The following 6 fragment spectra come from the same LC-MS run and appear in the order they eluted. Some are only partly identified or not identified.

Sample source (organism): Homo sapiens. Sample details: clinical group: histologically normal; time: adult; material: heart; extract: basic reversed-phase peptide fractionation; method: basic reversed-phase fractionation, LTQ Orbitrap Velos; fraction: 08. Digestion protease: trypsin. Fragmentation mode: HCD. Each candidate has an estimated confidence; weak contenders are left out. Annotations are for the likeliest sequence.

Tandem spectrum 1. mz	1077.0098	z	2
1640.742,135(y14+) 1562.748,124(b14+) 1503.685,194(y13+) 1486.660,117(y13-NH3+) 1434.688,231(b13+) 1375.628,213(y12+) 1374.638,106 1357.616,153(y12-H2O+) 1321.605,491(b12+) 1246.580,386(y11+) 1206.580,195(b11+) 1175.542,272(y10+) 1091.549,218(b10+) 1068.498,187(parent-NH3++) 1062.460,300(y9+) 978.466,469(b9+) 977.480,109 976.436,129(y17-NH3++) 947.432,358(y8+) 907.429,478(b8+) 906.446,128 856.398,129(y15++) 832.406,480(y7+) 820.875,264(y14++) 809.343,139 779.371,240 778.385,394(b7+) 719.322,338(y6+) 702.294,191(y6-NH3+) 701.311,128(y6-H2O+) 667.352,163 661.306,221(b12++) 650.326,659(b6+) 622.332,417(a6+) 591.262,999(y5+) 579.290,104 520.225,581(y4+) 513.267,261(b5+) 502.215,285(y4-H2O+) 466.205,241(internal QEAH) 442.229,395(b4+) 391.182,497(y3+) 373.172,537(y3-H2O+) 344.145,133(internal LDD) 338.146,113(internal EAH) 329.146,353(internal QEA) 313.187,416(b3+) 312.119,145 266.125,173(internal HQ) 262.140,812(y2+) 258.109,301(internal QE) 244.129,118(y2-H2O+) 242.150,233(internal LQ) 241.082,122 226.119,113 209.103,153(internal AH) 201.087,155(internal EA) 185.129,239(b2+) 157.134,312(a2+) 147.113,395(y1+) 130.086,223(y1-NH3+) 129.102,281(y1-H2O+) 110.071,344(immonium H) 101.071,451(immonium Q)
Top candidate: ALQEAHQQ[Deamidated]ALDDLQAEEDK, fair / ALQEAHQ[Deamidated]QALDDLQAEEDK, speculative
Positional isomers that this scan does not fully resolve.

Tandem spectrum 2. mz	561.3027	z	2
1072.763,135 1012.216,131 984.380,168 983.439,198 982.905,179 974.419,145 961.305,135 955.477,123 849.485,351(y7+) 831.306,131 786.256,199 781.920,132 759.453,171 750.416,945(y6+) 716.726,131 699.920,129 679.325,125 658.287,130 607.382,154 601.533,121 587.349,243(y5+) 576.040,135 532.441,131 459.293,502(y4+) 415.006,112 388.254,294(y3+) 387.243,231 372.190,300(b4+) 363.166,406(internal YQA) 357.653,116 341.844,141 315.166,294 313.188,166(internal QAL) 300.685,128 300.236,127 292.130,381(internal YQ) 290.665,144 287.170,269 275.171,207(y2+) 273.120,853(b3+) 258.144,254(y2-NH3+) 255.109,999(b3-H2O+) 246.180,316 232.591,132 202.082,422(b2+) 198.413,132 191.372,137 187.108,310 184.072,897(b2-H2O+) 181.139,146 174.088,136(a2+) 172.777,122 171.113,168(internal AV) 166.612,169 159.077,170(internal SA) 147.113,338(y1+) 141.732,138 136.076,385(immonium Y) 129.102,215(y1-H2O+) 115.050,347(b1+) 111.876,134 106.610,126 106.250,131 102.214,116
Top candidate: [Carbamyl]-ASAVYQALQK, firm
Share of listed intensity explained: 58% | Protein's organism: Homo sapiens | Residues whose order the peaks leave open: none

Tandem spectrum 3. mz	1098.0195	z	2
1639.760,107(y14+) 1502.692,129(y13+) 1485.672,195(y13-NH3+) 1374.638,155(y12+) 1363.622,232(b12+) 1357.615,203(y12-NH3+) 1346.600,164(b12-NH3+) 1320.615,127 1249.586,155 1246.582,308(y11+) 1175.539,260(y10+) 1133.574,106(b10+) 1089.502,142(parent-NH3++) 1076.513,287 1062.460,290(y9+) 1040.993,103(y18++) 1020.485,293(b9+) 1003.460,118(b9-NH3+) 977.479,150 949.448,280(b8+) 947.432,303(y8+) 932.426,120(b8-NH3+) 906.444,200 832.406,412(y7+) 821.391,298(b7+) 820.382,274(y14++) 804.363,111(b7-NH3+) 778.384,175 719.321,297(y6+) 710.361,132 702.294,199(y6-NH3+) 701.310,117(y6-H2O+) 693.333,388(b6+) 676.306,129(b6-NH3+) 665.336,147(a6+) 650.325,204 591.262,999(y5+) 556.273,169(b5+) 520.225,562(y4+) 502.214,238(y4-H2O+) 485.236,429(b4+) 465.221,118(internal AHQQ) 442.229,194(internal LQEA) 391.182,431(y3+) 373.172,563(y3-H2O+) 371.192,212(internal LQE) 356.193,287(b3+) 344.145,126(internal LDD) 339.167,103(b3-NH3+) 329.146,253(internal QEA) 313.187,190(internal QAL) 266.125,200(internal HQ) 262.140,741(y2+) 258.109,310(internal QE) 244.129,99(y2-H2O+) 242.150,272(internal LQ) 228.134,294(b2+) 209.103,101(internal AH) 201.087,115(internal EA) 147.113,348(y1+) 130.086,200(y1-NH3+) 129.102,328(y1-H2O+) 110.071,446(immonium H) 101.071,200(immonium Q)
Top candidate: [Carbamyl]-ALQEAHQQALDDLQAEEDK, firm
Share of listed intensity explained: 91% | Residues whose order the peaks leave open: none

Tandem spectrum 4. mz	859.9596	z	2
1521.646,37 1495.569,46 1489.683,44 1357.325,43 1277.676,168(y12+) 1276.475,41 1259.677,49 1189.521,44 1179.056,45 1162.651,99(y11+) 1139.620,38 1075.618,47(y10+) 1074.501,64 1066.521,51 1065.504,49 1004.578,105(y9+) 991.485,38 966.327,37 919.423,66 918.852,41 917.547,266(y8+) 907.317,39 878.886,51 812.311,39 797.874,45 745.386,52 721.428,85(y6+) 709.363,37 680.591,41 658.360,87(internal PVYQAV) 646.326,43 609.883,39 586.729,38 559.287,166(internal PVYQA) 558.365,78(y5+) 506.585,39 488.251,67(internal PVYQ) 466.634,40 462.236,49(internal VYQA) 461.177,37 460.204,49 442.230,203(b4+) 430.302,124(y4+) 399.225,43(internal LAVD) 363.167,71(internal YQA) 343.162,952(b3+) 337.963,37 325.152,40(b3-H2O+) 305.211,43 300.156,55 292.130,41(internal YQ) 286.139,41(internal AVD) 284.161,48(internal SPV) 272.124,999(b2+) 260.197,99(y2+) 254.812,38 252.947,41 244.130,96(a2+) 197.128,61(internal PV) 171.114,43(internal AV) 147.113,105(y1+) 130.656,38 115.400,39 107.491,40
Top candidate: [Carbamyl]-DLAVDSASPVYQAVIK, firm
Share of listed intensity explained: 72% | Protein's organism: Homo sapiens | Residues whose order the peaks leave open: D1-L2, P9-V10, A13-V14

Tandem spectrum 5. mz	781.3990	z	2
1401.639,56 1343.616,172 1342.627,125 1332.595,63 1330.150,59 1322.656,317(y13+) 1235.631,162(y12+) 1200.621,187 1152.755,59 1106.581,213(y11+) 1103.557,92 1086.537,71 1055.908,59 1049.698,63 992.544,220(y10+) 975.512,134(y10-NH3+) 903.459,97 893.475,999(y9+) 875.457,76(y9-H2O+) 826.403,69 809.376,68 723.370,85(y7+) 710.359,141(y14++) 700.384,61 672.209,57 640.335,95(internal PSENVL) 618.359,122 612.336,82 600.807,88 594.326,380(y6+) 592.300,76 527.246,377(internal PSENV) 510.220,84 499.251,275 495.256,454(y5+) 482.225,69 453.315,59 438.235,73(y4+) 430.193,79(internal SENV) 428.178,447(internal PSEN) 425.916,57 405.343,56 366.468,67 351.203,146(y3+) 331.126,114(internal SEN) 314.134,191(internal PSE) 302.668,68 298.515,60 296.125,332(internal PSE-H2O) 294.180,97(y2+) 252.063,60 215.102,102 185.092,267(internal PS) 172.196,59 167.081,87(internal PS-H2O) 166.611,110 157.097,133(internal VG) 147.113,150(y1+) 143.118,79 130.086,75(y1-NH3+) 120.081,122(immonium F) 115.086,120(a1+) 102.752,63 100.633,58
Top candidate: [Carbamyl]-VPSENVLGEVGSGFK, firm
Share of listed intensity explained: 67% | Protein's organism: Homo sapiens | Residues whose order the peaks leave open: L7-G8

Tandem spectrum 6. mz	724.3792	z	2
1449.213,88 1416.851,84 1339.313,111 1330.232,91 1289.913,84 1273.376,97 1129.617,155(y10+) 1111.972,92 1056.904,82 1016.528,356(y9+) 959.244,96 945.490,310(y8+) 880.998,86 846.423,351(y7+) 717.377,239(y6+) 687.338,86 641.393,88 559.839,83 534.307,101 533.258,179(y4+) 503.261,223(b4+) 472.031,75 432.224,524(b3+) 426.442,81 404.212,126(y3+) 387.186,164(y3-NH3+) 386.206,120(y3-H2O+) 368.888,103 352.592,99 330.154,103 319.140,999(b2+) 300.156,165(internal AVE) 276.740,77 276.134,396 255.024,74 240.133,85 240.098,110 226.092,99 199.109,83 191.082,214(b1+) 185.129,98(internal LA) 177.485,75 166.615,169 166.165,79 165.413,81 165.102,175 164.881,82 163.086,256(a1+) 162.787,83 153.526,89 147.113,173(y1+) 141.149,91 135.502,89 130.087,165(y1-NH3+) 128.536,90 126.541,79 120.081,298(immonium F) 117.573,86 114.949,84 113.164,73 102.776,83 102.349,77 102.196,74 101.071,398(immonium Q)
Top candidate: [Carbamyl]-FQLAVEALEQEK, firm
Share of listed intensity explained: 56% | Protein's organism: Homo sapiens | Residues whose order the peaks leave open: A7-L8, Q10-E11